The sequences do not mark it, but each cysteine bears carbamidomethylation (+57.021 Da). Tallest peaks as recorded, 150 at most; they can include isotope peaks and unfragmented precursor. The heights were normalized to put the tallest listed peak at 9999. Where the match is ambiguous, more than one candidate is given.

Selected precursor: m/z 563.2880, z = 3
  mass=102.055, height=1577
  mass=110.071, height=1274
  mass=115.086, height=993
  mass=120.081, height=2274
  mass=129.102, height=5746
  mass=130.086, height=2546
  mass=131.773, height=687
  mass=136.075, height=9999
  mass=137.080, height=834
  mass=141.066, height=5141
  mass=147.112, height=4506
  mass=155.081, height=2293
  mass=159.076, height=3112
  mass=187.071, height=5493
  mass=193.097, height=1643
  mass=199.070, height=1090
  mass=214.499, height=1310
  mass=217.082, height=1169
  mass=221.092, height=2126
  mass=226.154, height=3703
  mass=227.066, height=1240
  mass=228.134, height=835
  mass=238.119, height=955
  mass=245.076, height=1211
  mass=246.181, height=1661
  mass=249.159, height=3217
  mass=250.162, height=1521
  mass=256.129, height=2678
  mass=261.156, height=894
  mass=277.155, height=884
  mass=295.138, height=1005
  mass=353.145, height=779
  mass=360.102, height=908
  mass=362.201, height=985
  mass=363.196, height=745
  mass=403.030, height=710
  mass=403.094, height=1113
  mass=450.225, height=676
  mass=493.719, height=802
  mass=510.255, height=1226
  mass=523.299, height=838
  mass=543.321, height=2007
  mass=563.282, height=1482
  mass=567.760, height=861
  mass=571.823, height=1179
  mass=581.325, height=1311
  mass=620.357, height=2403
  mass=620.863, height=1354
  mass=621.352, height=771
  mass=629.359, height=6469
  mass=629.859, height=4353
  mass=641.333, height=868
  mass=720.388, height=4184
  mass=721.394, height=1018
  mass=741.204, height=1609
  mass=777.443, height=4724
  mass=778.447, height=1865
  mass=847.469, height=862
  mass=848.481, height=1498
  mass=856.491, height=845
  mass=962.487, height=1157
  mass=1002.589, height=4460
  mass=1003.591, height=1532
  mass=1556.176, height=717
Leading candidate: ADEDPGTPKPVSFTVK
Reliability: highly likely, 90%
Other contenders: -
Modifications: none; Molecular formula: C75H118N18O26; Calculated monoisotopic mass: 1686.8465 Da; Precursor error: -2.5 ppm; Matched intensity: 50%; Backbone bonds with an ion: 7 of 15; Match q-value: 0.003; Residues the ladder does not order: A1-D2, E3-D4, P5-T7, P8-K9, P10-V11, S12-T14
Peak annotations:
| m/z | ion |
|---|---|
| 147.112 | y1 |
| 246.181 | y2 |
| 581.325 | y5 |
| 777.443 | y7 |
| 1002.589 | y9 |
| 629.359 | y12^2 |
| 187.071 | b2 |
| 129.102 | y1-H2O |
| 130.086 | y1-NH3 |
| 543.321 | y10-H2O^2 |
| 571.823 | y11-H2O^2 |
| 620.357 | y12-H2O^2 |
| 159.076 | a2 |
| 563.282 | p^3 |
| 238.119 | int. PGT-H2O |
| 256.129 | int. PGT |
| 360.102 | int. DED |
| 102.055 | Imm-E |
| 120.081 | Imm-F |
| 620.863 | y12-H2O^2+i |
| 629.859 | y12^2+i |
| 778.447 | y7+i |
| 1003.591 | y9+i |

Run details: The material is from Sus scrofa domesticus. The sample was digested using trypsin. Instrument and fragmentation method: Q Exactive HF, HCD.